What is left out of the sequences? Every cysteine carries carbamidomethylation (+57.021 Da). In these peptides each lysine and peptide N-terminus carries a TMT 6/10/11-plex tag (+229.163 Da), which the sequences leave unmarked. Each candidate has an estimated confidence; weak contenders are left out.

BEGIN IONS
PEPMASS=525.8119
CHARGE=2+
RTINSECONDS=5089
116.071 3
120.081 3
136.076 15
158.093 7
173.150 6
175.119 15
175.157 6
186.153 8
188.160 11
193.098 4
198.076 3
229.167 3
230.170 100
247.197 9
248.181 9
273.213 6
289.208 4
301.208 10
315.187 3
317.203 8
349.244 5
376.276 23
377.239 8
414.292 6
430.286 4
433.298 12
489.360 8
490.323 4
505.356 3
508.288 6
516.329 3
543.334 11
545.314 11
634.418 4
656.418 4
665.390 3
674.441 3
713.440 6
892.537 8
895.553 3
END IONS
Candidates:
  ALELGYR: 50%
  AIELGYR: 50%
Assignments under the best match: 136.076 -> imm Y; 158.093 -> y1-NH3; 175.119 -> y1; 230.170 -> tag ion; 273.213 -> a1; 301.208 -> b1; 414.292 -> b2; 508.288 -> y4; 543.334 -> b3; 656.418 -> b4; 713.440 -> b5

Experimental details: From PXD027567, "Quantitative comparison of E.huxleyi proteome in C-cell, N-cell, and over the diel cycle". The sample was prepared from Emiliania huxleyi. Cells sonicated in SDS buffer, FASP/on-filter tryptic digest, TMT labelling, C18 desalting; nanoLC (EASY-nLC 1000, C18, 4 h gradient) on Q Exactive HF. Protein cleavage by trypsin. Precursors were fragmented using HCD; instrument: Q Exactive HF.